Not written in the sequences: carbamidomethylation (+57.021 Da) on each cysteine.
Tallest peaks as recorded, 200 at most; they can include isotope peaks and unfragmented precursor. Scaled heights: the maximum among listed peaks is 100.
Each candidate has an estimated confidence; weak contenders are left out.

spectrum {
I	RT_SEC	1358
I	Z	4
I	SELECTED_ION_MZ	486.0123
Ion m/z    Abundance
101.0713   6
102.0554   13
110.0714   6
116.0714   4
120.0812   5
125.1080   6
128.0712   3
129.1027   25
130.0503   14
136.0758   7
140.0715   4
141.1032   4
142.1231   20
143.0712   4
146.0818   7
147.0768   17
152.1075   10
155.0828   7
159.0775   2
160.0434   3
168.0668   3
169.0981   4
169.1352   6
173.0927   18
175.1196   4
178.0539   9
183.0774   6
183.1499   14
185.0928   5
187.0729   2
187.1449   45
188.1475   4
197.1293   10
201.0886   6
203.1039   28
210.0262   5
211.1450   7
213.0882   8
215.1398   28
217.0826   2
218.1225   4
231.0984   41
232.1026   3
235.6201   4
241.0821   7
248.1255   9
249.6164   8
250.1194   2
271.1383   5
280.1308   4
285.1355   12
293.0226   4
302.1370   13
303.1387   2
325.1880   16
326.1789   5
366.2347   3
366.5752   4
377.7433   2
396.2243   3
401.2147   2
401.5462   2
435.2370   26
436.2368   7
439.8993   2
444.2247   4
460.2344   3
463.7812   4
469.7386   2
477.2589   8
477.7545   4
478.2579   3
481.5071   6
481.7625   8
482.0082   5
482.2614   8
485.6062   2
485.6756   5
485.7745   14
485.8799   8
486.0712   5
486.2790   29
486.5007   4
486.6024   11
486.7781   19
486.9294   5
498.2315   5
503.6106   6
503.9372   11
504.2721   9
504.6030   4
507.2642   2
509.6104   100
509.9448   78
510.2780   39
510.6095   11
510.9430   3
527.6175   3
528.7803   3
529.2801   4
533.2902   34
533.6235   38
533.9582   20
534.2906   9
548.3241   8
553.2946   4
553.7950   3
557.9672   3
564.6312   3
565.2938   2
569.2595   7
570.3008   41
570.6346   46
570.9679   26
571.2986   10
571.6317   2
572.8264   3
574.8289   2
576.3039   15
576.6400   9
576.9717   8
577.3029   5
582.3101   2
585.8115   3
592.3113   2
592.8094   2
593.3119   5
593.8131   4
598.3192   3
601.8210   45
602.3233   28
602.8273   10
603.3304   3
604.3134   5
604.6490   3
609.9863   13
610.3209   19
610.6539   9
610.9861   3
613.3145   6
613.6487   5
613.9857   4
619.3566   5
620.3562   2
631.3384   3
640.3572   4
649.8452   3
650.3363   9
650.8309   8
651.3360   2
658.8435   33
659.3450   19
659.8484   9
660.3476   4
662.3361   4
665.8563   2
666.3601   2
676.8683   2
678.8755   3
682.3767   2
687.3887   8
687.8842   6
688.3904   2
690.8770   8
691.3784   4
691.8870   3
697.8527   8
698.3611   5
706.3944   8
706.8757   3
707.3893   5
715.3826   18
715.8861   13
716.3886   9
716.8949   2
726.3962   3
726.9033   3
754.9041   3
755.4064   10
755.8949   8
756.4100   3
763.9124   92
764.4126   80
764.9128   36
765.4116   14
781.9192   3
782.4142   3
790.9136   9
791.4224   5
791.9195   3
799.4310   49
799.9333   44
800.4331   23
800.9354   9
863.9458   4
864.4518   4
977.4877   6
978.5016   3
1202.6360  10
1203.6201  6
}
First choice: LTEAPLNPKANREKMTQ
Conf.: secure, 99%
Calculated monoisotopic mass: 1940.0149 Da
Error: +2.6 ppm
Explained intensity: 62%
Backbone bonds with an ion: 12 of 16
Precursor neutral mass: 1940.020 Da
Fragment annotation: y1 147.08; y2 248.13; y4 507.26; y8 977.49; y9^2 553.29; y10 1202.64; y10^2 601.82; y10^3 401.55; y11^2 658.84; y12^2 715.38; y12^3 477.26; y13^2 763.91; y13^3 509.61; y14^2 799.43; y14^3 533.29; y15^2 863.95; y15^3 576.30; y16^3 609.99; b2 215.14; y1-NH3 130.05; y2-NH3 231.10; y10-NH3^2 593.31; y11-NH3^2 650.34; y12-NH3^2 706.88; y13-H2O^2 754.90; y14-NH3^2 790.91; b2-H2O 197.13; a2 187.14; p-H2O^4 481.51; AP-CO internal 141.10; AP internal 169.10; EA-CO internal 173.09; EA-H2O internal 183.08; PL-CO internal 183.15; EA internal 201.09; PL internal 211.15; TEA internal 302.14; PLN internal 325.19; APLN internal 396.22; imm(Q) 101.07; imm(E) 102.06; a2+i 188.15; y2-NH3+i 232.10; TEA internal+i 303.14; p-H2O^4+i 481.76; y13^3+i 509.94; y13^3+2i 510.28; y13^3+3i 510.61; y14^3+i 533.62; y14^3+2i 533.96; y14^3+3i 534.29; y9^2+i 553.80; y15^3+i 576.64; y15^3+2i 576.97; y15^3+3i 577.30; y10-NH3^2+i 593.81; y10^2+i 602.32; y10^2+2i 602.83; y10^2+3i 603.33; y16^3+i 610.32; y16^3+2i 610.65; y16^3+3i 610.99; y11^2+i 659.35; y11^2+2i 659.85; y11^2+3i 660.35; y12^2+i 715.89; y12^2+2i 716.39; y12^2+3i 716.89; y13^2+i 764.41; y13^2+2i 764.91; y13^2+3i 765.41; y14-NH3^2+i 791.42; y14-NH3^2+2i 791.92; y14^2+i 799.93; y14^2+2i 800.43; y14^2+3i 800.94; y15^2+i 864.45

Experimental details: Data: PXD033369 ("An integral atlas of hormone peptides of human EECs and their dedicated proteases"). Species: Homo sapiens. Human ileum-derived organoids with doxycycline-inducible NEUROG3 were differentiated into enteroendocrine cells to study prohormone processing. CRISPR-Cas9 knockouts of hormone-processing proteases (PCSK1, PCSK2, PCSK1/PCSK2, CPE, CPB1 and others) were compared with parental and wild-type sibling clones by peptidomics of intracellular lysates and stimulated secretomes, in technical triplicates. The sample: genotype: wild type. Was there a digestion step? No, the peptides were measured without protease treatment. Acquired on Orbitrap Exploris 480.